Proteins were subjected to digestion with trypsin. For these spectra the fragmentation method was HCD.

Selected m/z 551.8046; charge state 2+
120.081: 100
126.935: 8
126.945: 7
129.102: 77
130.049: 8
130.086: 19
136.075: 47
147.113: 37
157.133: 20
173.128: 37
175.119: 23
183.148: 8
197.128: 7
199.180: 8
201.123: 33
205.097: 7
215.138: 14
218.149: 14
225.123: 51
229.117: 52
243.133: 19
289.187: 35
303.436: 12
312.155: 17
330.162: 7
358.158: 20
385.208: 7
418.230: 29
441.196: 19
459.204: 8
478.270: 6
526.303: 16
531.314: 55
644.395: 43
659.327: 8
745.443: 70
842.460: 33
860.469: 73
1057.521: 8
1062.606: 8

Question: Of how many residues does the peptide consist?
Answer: Residue count: 10.

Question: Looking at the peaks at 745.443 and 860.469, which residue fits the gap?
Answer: A residue mass of 115.027, that of aspartate (D), matches the observed gap of 115.026.

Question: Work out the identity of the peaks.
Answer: {"y(1)": 147.113, "y(2)": 218.149, "y(3)": 289.187, "y(4)": 418.230, "y(5)": 531.314, "y(6)": 644.395, "y(7)": 745.443, "y(8)": 860.469, "b(1)": 130.049, "b(2)": 243.133, "b(3)": 358.158, "b(4)": 459.204, "y(1)-H2O": 129.102, "y(1)-NH3": 130.086, "y(2)-NH3": 201.123, "y(8)-H2O": 842.460, "y(9)-H2O 2+": 478.270, "b(2)-H2O": 225.123, "b(4)-H2O": 441.196, "a(2)": 215.138, "a(3)": 330.162, "internal-LD": 229.117, "internal-LEAA": 385.208}

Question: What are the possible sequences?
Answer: [+42.0106]-SLDTLLEAAK 99%

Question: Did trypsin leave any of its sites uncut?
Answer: Zero missed sites.

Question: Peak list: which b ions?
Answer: b1, b2, b3 and b4.